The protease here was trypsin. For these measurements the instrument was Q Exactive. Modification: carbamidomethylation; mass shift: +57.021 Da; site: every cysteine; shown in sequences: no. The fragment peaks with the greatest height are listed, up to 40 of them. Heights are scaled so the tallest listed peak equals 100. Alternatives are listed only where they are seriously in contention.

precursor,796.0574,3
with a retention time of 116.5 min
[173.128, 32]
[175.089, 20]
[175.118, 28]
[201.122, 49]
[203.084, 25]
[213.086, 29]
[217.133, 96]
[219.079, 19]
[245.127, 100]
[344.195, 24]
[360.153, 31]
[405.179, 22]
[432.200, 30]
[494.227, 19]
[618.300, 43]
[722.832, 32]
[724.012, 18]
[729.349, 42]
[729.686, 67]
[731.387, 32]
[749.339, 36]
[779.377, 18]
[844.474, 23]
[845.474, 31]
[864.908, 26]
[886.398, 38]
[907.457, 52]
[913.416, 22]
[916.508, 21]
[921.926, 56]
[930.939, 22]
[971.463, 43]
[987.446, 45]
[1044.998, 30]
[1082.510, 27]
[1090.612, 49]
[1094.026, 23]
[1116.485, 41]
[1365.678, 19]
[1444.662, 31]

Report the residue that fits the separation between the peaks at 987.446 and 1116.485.
Between the peaks lies a gap of 129.039, matching glutamate (E), for which the residue mass is 129.043.

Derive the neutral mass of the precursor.
2385.150 Da, from (m/z − 1.00728) × 3.

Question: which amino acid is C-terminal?
R, arginine.

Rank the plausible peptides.
VTPFVNGNITNLETHMSVCPR (0.99)

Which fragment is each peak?
y1 (175.12) | y3 (432.20) | y5 (618.30) | y6 (749.34) | y7 (886.40) | y8 (987.45) | y8(2+) (494.23) | y9 (1116.49) | y12 (1444.66) | y12(2+) (722.83) | y13(2+) (779.38) | y15(2+) (864.91) | y16(2+) (921.93) | y17(2+) (971.46) | y18(2+) (1045.00) | y19(3+) (729.35) | b2 (201.12) | y16-NH3(2+) (913.42) | a2 (173.13) | int. PF-CO (217.13) | int. MS (219.08) | int. PF (245.13) | int. PFV (344.20) | y19(3+) isotope (729.69)